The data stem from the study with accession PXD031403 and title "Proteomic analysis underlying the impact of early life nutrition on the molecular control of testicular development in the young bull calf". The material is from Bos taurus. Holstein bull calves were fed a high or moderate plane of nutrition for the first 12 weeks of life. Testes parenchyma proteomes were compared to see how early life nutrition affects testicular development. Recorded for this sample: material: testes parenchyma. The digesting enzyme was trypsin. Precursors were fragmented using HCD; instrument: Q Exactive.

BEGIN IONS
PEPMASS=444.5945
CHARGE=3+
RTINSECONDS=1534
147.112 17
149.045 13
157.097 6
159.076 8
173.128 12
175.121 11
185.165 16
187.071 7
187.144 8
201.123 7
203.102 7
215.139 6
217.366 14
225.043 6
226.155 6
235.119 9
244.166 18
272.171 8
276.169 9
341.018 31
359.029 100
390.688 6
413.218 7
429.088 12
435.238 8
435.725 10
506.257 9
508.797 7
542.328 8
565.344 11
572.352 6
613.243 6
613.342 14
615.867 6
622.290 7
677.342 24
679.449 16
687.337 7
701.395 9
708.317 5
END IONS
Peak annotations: 147.112 = y1 +K, 244.166 = y2 +P, 679.449 = y6, 508.797 = y9++ +EAH, 565.344 = y10++ +L, 615.867 = y11++ +T, 203.102 = b2 +TT, 226.155 = y2-H2O
Hits:
1. TTLEAHPKPLPK (secure, 99%)
Mods: none; Elemental formula: C61H102N16O17; Bond coverage: 6 of 11; From protein: Nuclear pore complex protein Nup214 (NUP214, F1MH31); Precursor neutral mass: 1330.762 Da; Order not shown by the fragments: E4-H6, P7-L10